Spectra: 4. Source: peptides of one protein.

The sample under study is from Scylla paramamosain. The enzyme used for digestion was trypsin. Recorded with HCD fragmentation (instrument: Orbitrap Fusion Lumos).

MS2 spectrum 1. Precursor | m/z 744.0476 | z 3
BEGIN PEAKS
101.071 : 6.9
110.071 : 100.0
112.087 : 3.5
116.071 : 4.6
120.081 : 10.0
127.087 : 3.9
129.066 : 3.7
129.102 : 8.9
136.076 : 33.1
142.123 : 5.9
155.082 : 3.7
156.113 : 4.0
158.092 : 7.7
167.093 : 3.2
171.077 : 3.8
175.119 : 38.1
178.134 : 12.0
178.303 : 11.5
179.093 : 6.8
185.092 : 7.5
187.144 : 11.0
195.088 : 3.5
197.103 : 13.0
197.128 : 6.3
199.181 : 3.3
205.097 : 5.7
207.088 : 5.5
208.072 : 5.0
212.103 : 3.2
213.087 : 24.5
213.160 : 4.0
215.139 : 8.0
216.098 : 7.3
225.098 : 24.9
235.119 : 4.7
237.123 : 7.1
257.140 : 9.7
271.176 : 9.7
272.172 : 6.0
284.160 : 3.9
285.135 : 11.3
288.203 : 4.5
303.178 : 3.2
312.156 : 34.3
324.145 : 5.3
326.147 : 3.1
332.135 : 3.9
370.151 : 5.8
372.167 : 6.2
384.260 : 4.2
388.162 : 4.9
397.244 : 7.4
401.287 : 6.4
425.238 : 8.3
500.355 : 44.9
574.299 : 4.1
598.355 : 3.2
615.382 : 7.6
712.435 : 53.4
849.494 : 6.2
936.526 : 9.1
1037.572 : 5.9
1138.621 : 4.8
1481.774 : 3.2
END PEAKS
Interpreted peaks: 175.119 y1 +R; 288.203 y2 +I; 401.287 y3 +I; 500.355 y4 +V; 615.382 y5 +D; 712.435 y6 +P; 849.494 y7 +H; 936.526 y8 +S; 1037.572 y9 +T; 1138.621 y10 +T; 1481.774 y14; 215.139 b2 +IT; 158.092 y1-NH3; 271.176 y2-NH3; 384.260 y3-NH3; 598.355 y5-NH3; 197.128 b2-H2O; 187.144 a2; 129.066 int(GA); 185.092 int(PD-CO); 197.103 int(SH-CO); 205.097 int(FG); 207.088 int(SH-H2O); 213.087 int(PD); 213.160 int(VI); 216.098 int(SQ); 225.098 int(SH); 235.119 int(HP); 257.140 int(HF-CO); 285.135 int(HF); 312.156 int(PDV); 326.147 int(TSH); 370.151 int(YSH-H2O); 372.167 int(SHF); 388.162 int(YSH); 425.238 int(PDVI); 101.071 immonium Q; 110.071 immonium H; 112.087 immonium R-NH3; 120.081 immonium F; 136.076 immonium Y
Top hit: ITYSHFGASQTTSHPDVIIR
Conf.: confident

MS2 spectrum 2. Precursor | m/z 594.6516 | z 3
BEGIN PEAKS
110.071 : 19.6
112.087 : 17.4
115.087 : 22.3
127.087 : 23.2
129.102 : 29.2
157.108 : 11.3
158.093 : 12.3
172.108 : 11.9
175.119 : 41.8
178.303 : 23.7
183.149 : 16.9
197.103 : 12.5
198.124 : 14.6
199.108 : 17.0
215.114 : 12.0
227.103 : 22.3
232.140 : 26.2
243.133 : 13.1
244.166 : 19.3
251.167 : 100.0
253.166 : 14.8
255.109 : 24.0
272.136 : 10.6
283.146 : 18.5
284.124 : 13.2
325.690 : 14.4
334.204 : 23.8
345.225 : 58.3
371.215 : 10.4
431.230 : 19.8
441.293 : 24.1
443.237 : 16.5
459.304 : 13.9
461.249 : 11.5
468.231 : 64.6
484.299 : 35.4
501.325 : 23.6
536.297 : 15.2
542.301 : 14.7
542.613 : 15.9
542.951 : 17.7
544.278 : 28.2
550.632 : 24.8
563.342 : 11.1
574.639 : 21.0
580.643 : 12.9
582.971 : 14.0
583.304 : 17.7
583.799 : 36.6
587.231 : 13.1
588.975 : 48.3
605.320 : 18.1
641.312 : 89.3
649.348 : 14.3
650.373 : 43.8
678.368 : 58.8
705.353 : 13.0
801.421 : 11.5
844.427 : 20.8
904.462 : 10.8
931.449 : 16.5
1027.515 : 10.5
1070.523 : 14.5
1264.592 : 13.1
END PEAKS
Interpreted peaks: 175.119 y1 +R; 232.140 y2 +G; 501.325 y4 +IR; 251.167 y4++; 431.230 y8++; 544.278 y10++ +PE; 649.348 y12++ +PL; 272.136 b2 +DR; 243.133 b4++ +GR; 461.249 b8++; 583.799 b11++ +GST; 641.312 b12++ +D; 157.108 y1-H2O; 158.093 y1-NH3; 215.114 y2-NH3; 371.215 y3-NH3; 484.299 y4-NH3; 844.427 y8-NH3; 1070.523 y10-NH3; 255.109 b2-NH3; 468.231 b4-NH3; 283.146 b5-NH3++; 678.368 b6-NH3; 904.462 b8-NH3; 1264.592 b12-NH3; 588.975 prec-NH3+++; 199.108 int(PE-CO); 227.103 int(PE); 284.124 int(PEG); 587.231 int(PEGSTD); 112.087 immonium R-NH3
Top hit: DRGRPLPEGSTDIRGR
Conf.: confident

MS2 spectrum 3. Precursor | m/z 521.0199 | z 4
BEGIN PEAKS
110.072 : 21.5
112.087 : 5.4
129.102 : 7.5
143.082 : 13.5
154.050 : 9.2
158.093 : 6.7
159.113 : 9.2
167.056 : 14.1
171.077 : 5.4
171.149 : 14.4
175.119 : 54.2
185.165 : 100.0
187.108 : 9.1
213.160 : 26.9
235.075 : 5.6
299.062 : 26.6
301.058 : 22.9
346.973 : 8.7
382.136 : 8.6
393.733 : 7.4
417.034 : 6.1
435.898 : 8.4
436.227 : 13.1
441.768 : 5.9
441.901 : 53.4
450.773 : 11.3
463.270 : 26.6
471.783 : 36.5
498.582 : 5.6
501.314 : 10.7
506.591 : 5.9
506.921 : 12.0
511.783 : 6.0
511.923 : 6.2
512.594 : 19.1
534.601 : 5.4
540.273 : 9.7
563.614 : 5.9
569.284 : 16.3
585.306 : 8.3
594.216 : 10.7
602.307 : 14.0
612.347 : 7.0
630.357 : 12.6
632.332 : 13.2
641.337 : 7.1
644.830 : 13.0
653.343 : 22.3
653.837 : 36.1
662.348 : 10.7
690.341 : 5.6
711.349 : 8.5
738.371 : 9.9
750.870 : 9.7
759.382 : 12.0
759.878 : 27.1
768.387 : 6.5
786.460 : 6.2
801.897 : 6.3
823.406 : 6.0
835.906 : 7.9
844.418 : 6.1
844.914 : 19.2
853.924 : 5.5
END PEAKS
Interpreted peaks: 175.119 y1 +R; 501.314 y4 +NLV; 630.357 y5 +E; 786.460 y6 +R; 393.733 y6++; 471.783 y7++ +R; 662.348 y10++ +HED; 441.901 y10+++; 768.387 y12++ +PD; 512.594 y12+++; 213.160 b2 +LV; 158.093 y1-NH3; 612.347 y5-H2O; 463.270 y7-NH3++; 585.306 y9-NH3++; 653.343 y10-H2O++; 653.837 y10-NH3++; 711.349 y11-NH3++; 759.382 y12-H2O++; 759.878 y12-NH3++; 185.165 a2; 159.113 int(VS-CO); 187.108 int(VS); 235.075 int(SM(ox)); 382.136 int(DHE); 594.216 int(PDHED); 110.072 immonium H; 112.087 immonium R-NH3
Top hit: LVVSM(ox)PDHEDRRENLVR
Conf.: confident

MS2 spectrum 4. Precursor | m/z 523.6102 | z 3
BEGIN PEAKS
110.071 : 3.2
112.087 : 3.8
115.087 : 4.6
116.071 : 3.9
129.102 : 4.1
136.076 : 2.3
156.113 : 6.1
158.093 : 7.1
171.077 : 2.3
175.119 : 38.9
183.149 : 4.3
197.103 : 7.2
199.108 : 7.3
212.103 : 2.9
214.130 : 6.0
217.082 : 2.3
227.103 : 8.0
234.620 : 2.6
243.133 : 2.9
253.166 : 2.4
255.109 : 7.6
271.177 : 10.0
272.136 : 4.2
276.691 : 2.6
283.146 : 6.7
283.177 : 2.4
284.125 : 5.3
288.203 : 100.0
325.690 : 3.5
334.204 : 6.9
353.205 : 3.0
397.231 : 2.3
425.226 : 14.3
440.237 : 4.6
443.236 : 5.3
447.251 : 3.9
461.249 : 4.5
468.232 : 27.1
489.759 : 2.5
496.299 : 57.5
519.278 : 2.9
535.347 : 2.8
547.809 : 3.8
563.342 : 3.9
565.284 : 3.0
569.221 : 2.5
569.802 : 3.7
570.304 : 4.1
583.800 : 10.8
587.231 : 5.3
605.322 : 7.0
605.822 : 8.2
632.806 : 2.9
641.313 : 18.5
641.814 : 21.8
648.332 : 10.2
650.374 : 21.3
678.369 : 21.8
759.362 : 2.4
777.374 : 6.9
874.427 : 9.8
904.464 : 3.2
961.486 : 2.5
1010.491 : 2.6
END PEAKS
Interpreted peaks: 175.119 y1 +R; 288.203 y2 +I; 648.332 y6; 777.374 y7 +E; 874.427 y8 +P; 272.136 b2 +DR; 243.133 b4++ +GR; 461.249 b8++; 489.759 b9++ +G; 583.800 b11++ +ST; 641.313 b12++ +D; 158.093 y1-NH3; 271.177 y2-NH3; 759.362 y7-H2O; 255.109 b2-NH3; 468.232 b4-NH3; 234.620 b4-NH3++; 565.284 b5-NH3; 283.146 b5-NH3++; 678.369 b6-NH3; 904.464 b8-NH3; 961.486 b9-NH3; 632.806 b12-NH3++; 199.108 int(PE-CO); 214.130 int(RG); 217.082 int(TD); 227.103 int(PE); 284.125 int(PEG); 587.231 int(PEGSTD); 112.087 immonium R-NH3; 641.814 b12++ isotope
Top hit: DRGRPLPEGSTDIR
Conf.: confident

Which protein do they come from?
Basement membrane-specific heparan sulfate proteoglycan core protein-like (O3P69_003489, A0AAW0UHW4).